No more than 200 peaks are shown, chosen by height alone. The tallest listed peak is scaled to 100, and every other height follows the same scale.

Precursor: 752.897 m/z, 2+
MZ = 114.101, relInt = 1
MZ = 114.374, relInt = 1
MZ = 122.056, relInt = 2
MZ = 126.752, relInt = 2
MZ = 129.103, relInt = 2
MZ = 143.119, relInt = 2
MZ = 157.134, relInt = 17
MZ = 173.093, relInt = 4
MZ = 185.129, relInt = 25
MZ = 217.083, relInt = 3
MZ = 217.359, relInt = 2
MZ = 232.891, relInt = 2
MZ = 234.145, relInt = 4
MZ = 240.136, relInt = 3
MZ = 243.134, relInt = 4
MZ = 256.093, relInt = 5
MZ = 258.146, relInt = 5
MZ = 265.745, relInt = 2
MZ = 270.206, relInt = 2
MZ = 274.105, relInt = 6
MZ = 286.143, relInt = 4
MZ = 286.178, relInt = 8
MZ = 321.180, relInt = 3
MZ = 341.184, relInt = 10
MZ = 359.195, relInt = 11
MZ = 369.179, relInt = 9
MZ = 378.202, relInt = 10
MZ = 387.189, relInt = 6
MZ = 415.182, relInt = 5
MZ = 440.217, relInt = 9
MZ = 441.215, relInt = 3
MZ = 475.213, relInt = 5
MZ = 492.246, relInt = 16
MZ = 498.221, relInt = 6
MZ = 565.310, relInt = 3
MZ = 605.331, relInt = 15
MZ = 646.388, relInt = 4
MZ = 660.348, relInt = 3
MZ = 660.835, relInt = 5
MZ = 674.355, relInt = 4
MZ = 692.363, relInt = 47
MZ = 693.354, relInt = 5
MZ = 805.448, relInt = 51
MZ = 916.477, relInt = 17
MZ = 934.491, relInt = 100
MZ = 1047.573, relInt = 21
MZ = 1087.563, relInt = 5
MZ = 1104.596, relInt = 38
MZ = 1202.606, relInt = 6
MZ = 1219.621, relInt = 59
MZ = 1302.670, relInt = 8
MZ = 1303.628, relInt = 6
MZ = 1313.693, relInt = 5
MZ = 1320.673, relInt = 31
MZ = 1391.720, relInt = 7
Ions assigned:
m/z 234.145: y2 +SK
m/z 321.180: y3 +S
m/z 378.202: y4 +G
m/z 492.246: y5 +N
m/z 605.331: y6 +L
m/z 692.363: y7 +S
m/z 805.448: y8 +L
m/z 934.491: y9 +E
m/z 1047.573: y10 +I
m/z 1104.596: y11 +G
m/z 1219.621: y12 +N(deam)
m/z 1320.673: y13 +T
m/z 660.835: y13^2
m/z 1391.720: y14 +A
m/z 185.129: b2 +LA
m/z 286.178: b3 +T
m/z 129.103: y1-H2O
m/z 475.213: y5-NH3
m/z 674.355: y7-H2O
m/z 916.477: y9-H2O
m/z 1087.563: y11-NH3
m/z 1202.606: y12-NH3
m/z 1302.670: y13-H2O
m/z 440.217: b5-H2O
m/z 157.134: a2
m/z 173.093: internal AT
m/z 217.083: internal TN(deam)
m/z 243.134: internal IE
m/z 256.093: internal TN(deam)G-H2O
m/z 274.105: internal TN(deam)G
m/z 286.143: internal N(deam)GI
m/z 387.189: internal TN(deam)GI
Top hit: LATN(deam)GIELSLNGSSK
Assignment confidence: 99%
PTMs: deamidation on N4
Formula: C63H109N17O25
Theoretical neutral mass: 1503.7781 Da
Cleavages seen: 13 of 14
Observed mass: 1503.779 Da
Stretches of unproven order: S14-K15

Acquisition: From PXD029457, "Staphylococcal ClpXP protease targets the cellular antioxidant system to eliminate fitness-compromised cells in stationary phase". Derived from Staphylococcus aureus. The proteins were cleaved with trypsin. Data acquired on Orbitrap Fusion Lumos.